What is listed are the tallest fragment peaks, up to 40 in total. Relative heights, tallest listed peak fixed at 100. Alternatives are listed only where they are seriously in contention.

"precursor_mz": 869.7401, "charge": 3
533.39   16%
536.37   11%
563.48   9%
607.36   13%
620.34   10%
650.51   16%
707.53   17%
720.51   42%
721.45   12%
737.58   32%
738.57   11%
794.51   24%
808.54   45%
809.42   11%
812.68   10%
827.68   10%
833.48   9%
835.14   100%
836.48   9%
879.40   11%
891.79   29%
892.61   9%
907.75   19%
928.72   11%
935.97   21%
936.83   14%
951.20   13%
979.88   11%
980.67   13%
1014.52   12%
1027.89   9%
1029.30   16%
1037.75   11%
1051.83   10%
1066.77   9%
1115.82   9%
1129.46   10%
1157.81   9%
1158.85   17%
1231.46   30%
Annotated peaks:
* 563.48 = y5
* 650.51 = y6
* 737.58 = y7
* 808.54 = y8
* 879.40 = y9
* 980.67 = y10
* 1051.83 = y11
* 536.37 = b4
* 607.36 = b5
* 720.51 = b6
* 979.88 = b17^2+
* 1066.77 = b19^2+
* 1231.46 = b22^2+
* 1157.81 = b21-18^2+
* 721.45 = b6 isotope
* 738.57 = y7 isotope
* 809.42 = y8 isotope
Matches:
- LC[Carbamidomethyl]YVALDFEQEM[Carbamidomethyl]ATAASSSSLEK, 35%
- LC[Carbamidomethyl]YVALDFEQE[Carbamidomethyl]MATAASSSSLEK, 30%
- LC[Carbamidomethyl]YVALDFE[Carbamidomethyl]QEMATAASSSSLEK, 15%
- LC[Carbamidomethyl]YVALD[Carbamidomethyl]FEQEMATAASSSSLEK, 5%
- none of these, 15%
Precursor neutral mass: 2606.198 Da

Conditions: This sample is of Mus musculus origin. The study asks whether TET1 has catalytic activity-independent functions at bivalent genes in mouse embryonic stem cells by mapping its protein interactome. FLAG-tagged TET1 immunoprecipitates were compared with empty-vector immunoprecipitates by SILAC, in two label-swapped biological replicates. Conditions of this sample: material: embryonic stem cells; silac mix: empty vector IP (light) vs Tet1 FLAG IP (heavy). Enzymatic digestion was performed using trypsin. Instrument = LTQ Orbitrap Velos; fragmentation = CID. Expect fragment mass errors of up to 0.5 m/z.